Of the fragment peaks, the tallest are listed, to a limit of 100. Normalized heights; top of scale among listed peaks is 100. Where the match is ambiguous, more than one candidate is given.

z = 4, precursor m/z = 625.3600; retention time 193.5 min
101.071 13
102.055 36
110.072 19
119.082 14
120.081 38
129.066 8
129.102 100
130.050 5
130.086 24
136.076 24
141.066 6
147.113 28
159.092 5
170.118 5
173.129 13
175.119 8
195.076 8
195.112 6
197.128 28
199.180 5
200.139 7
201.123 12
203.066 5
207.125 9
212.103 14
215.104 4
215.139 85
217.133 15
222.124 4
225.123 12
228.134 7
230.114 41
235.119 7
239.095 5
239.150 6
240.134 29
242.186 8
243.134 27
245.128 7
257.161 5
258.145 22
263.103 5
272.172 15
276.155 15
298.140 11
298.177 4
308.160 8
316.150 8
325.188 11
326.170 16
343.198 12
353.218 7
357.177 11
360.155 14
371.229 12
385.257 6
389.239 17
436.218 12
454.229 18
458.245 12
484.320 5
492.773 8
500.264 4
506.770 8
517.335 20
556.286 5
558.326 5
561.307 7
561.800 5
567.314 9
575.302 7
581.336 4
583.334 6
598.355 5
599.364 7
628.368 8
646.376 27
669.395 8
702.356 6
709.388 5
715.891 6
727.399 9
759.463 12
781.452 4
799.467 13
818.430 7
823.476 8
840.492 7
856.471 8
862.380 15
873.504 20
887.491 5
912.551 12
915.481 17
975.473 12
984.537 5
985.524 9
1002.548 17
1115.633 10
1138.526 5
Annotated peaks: y1+ +K (147.11), y2+ +E (276.16), y3+ +I (389.24), y4+ +K (517.34), y5+ +E (646.38), y6+ +L (759.46), y7+ +N (873.50), y8+ +E (1002.55), y9+ +L (1115.63), y12++ +DSL (715.89), b2+ +EL (243.13), y1-H2O+ (129.10), y1-NH3+ (130.09), y2-H2O+ (258.15), y3-H2O+ (371.23), y5-H2O+ (628.37), y7-NH3+ (856.47), y8-H2O+ (984.54), y8-NH3+ (985.52), y8-H2O++ (492.77), b2-H2O+ (225.12), b3-H2O+ (326.17), b4-H2O+ (454.23), b5-H2O+ (567.31), b10-H2O++ (583.33), a1+ (102.06), a2+ (215.14), DSL-H2O internal (298.14), DSL internal (316.15), LTQ-H2O internal (325.19), LTQ internal (343.20), LEN internal (357.18), KQK internal (385.26), imm Q (101.07)
Top candidate: ELTQIKQKVDSLLENLEKIEK
Posterior probability: 0.99
Modified residues: none
Elemental formula: C110H192N28O37
Error: +4.2 ppm

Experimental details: Taxonomy: Homo sapiens. Recorded for this sample: material: peripheral blood mononuclear cells; treatment: untreated control; extract: nuclear proteins; method: Q Exactive LC-MS/MS. Fragmentation technique: HCD.